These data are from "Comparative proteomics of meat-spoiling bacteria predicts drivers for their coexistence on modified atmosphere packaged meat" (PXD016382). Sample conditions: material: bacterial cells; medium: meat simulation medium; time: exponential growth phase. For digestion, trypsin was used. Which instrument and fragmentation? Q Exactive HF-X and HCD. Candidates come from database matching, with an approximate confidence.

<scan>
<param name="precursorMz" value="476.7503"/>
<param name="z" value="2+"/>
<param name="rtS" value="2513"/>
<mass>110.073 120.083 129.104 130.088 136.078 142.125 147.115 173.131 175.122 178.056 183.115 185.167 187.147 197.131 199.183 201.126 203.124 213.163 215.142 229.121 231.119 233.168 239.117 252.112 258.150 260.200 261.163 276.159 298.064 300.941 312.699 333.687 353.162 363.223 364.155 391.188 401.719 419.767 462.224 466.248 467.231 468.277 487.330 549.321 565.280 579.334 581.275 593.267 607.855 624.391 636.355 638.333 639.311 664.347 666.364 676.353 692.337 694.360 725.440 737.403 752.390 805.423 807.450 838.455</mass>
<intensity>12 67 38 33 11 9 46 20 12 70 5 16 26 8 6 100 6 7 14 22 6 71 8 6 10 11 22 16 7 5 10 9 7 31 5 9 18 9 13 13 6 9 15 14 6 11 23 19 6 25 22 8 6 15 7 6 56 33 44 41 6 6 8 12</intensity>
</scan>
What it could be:
1. FIVMADEK (99%)
PTMs: none
Molecular formula: C43H69N9O13S
Calculated mass: 951.4736 Da
Bond coverage: 7 of 7
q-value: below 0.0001
Assigned peaks: 120.083 = imm F, 129.104 = y1-H2O, 130.088 = y1-NH3, 147.115 = y1, 233.168 = a2, 258.150 = y2-H2O, 261.163 = b2, 276.159 = y2, 391.188 = y3, 462.224 = y4, 593.267 = y5, 692.337 = y6, 805.423 = y7
Likely interfering peptide: DLTHNLLK (2+, m/z 477.28): 229.121 = b2, 260.200 = y2, 467.231 = b4, 487.330 = y4, 581.275 = b5, 624.391 = y5, 694.360 = b6, 725.440 = y6, 807.450 = b7